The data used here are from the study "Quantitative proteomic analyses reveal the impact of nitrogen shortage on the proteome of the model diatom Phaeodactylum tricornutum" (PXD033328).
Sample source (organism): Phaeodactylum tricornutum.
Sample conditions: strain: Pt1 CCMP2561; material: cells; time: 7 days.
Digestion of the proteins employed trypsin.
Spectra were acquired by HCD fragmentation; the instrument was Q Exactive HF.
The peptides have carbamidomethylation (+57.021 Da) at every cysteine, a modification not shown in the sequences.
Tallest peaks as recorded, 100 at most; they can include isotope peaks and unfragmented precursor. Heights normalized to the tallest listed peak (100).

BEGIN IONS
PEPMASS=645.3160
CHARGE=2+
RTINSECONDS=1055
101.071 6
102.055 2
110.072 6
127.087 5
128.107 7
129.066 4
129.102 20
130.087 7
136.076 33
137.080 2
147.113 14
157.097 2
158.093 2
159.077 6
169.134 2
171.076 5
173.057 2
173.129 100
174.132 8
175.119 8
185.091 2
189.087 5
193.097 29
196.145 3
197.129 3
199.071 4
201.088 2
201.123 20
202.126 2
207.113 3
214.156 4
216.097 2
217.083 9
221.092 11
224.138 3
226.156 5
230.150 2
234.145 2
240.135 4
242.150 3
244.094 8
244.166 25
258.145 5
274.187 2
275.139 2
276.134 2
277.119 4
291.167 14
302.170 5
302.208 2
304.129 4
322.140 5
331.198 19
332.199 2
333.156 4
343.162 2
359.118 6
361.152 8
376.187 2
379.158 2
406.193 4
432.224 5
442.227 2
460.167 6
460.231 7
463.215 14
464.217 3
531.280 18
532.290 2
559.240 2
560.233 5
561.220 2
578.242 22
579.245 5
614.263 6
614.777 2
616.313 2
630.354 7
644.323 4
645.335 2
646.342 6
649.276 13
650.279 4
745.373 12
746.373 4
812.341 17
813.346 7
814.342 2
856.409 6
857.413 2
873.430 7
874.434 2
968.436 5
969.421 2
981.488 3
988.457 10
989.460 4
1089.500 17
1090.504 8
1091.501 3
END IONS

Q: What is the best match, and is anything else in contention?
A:
1. SITDQDVAESPK (99%)

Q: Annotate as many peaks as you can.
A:
  173.129 a2
  244.166 y2
  201.123 b2
  129.102 y1-H2O
  331.198 y3
  531.280 y5
  1089.500 y10
  147.113 y1
  745.373 y7
  988.457 y9
  217.083 int(TD)
  1090.504 y10 isotope
  244.094 int(DQ)
  174.132 a2 isotope
  873.430 y8
  130.087 y1-NH3
  101.071 Q immonium
  460.167 int(TDQD)
  359.118 int(DQD)
  856.409 y8-NH3
  302.170 b3
  226.156 y2-H2O
  189.087 int(TD-CO)
  199.071 int(TD-H2O)
  746.373 y7 isotope
  989.460 y9 isotope
  1091.501 y10 2nd isotope
  157.097 int(SP-CO)
  201.088 int(AE)
  343.162 int(QDV)
  442.227 y4-H2O
  185.091 int(SP)
  874.434 y8 isotope
  102.055 E immonium
  332.199 y3 isotope
  857.413 y8-NH3 isotope
  216.097 int(DQ-CO)
  202.126 b2 isotope

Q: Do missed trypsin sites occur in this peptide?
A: There are none.

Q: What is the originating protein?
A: NAD(P)-binding protein (PTTT1_LOCUS8680, A0A8J9SQ72), residues 53 to 64.

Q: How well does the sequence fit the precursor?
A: The mass error is +2.1 ppm, as the calculated m/z is 645.3146.